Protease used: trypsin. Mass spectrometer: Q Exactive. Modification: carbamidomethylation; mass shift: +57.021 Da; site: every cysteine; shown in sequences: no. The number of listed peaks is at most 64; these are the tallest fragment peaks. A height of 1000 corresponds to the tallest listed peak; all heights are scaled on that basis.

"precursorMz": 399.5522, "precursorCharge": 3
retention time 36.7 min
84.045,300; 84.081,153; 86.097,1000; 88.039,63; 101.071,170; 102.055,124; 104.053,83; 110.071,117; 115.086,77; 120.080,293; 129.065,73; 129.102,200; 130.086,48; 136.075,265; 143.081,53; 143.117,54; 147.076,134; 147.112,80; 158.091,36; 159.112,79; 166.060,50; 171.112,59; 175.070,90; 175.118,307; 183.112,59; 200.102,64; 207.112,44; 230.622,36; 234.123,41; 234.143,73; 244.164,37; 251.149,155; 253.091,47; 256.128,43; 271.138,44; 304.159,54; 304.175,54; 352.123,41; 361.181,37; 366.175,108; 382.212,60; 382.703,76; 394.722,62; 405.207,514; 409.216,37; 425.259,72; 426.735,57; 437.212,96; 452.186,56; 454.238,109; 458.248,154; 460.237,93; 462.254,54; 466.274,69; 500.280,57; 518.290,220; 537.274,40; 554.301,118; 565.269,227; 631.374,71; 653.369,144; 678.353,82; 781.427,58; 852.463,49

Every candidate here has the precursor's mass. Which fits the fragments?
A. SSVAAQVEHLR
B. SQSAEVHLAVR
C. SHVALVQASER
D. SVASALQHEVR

Best fit: A

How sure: confident
Marked peaks: y1 (175.118), y3 (425.259), y4 (554.301), y5 (653.369), y6 (781.427), y7 (852.463), y7++ (426.735), y8++ (462.254), b2 (175.070), y1-NH3 (158.091), y4-NH3 (537.274), y6-H2O++ (382.212), y6-NH3++ (382.703), b3-H2O (256.128), a2 (147.076), internal AAQ (271.138), immonium E-H2O (84.045), immonium L/I (86.097), immonium Q (101.071), immonium E (102.055), immonium H (110.071)
Probably co-isolated: IHDAQLLTER [z=3] - b2 (251.149), y2 (304.159), b3 (366.175), y3 (405.207), b4 (437.212), y4 (518.290), b5 (565.269), y5 (631.374), b6 (678.353)